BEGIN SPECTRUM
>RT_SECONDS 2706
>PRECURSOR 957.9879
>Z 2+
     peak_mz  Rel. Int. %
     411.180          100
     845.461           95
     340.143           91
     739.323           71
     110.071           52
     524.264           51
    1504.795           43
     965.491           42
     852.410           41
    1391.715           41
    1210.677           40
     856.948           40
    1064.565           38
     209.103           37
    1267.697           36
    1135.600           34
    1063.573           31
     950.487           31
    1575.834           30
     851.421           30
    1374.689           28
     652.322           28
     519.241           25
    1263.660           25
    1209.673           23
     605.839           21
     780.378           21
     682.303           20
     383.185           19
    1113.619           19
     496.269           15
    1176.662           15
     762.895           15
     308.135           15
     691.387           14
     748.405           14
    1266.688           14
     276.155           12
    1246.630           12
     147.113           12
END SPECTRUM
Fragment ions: 147.113 y1 +K; 276.155 y2 +E; 519.241 y4 +NE; 682.303 y5 +Y; 739.323 y6 +G; 852.410 y7 +L; 965.491 y8 +L; 1064.565 y9 +V; 1135.600 y10 +A; 1263.660 y11 +Q; 1391.715 y12 +Q; 1504.795 y13 +I; 1575.834 y14 +A; 856.948 y15++ +H; 340.143 b3 +MAH; 411.180 b4 +A; 524.264 b5 +I; 652.322 b6 +Q; 780.378 b7 +Q; 851.421 b8 +A; 950.487 b9 +V; 1063.573 b10 +L; 1176.662 b11 +L; 1246.630 y11-NH3; 1374.689 y12-NH3; 383.185 a4; 496.269 a5; 209.103 int(AH); 110.071 immonium H
Candidate: MAHAIQQAVLLGYNEEK
Probability: 99%
Modified residues: none; Share of listed intensity explained: 77%; Bond coverage: 14 of 16; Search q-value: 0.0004; Source protein: Uncharacterized protein LOC116290938 (LOC116290938, A0A6P8HMQ5); Residues the ladder does not order: M1-A2, N14-E15

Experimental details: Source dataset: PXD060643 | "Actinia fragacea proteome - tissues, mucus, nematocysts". The material is from Actinia fragacea. Experimental condition: extract: SDT buffer protein extract, trypsin digest. Enzymatic digestion was performed using trypsin. The instrument was Q Exactive HF.